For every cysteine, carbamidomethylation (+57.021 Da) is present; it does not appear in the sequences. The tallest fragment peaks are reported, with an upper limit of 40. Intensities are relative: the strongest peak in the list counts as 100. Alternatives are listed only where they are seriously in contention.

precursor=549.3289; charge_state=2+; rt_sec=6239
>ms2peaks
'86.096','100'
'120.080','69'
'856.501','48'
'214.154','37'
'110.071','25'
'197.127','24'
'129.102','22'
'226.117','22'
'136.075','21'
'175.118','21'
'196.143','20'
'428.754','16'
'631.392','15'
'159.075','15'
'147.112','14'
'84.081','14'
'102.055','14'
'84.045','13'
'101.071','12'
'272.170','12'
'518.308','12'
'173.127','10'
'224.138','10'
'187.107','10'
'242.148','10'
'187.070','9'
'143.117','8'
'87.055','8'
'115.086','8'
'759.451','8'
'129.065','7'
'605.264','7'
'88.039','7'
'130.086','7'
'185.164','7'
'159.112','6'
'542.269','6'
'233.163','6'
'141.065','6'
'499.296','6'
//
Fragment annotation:
* 84.045 = Imm-Q-NH3
* 86.096 = Imm-L/I
* 101.071 = a1
* 175.118 = y1
* 214.154 = a2
* 224.138 = b2-H2O
* 226.117 = internal PQ
* 242.148 = b2
* 428.754 = y7^2
* 518.308 = y4
* 631.392 = y5
* 759.451 = y6
* 856.501 = y7
Proposed sequence: QLPQILVMR, confident, 99%
Theoretical neutral mass: 1096.6427 Da
Precursor mass error: +0.5 ppm
Intensity explained: 47%
Cleavages seen: 5 of 8
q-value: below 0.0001
Organism: Sparus aurata
Residues the ladder does not order: Q1-L2, L6-M8

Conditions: Species: Sparus aurata. The sample: material: skin mucus; treatment: hypoxia. The peptides result from digestion with trypsin. Instrument = Q Exactive.